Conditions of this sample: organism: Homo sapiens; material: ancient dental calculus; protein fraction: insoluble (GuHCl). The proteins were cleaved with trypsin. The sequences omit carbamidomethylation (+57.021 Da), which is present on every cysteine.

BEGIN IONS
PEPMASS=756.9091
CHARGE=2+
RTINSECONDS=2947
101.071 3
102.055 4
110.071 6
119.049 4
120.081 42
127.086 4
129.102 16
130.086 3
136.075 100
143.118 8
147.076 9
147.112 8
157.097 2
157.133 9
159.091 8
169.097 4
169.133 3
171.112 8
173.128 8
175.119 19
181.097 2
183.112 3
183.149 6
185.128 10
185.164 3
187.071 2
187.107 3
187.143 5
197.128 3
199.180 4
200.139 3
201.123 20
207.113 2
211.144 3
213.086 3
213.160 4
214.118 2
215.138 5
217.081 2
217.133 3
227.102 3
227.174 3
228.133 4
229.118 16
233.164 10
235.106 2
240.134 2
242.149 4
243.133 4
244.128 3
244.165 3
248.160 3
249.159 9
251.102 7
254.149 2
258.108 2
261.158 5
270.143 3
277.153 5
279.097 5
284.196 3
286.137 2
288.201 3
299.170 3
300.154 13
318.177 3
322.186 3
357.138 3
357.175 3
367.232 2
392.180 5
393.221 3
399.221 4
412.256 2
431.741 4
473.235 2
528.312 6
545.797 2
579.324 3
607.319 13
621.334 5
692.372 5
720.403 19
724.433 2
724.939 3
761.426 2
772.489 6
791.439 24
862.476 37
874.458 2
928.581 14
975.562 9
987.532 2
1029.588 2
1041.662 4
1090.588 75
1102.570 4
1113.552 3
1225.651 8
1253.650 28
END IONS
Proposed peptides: {"DLAVAHIAALDYLAG": 0.99}
PTMs: none | Calculated mass: 1511.7984 Da | Intensity explained: 59% | Termini: one end was not made by the enzyme
Peak identities: y2 (147.08); b2 (229.12); b3 (300.15); b4 (399.22); b6 (607.32); b7 (720.40); b8 (791.44); b9 (862.48); b9^2 (431.74); b10 (975.56); b11 (1090.59); b11^2 (545.80); b12 (1253.65); y3-H2O (242.15); a2 (201.12); a6 (579.32); a12 (1225.65); internal-AV-CO (143.12); internal-LA-CO (157.13); internal-AV (171.11); internal-LA (185.13); internal-YL-CO (249.16); internal-DY-CO (251.10); internal-YL (277.15); internal-DY (279.10); internal-LAV (284.20); internal-AHI (322.19); internal-LDY (392.18); internal-AHIA (393.22); imm. H (110.07); imm. Y (136.08)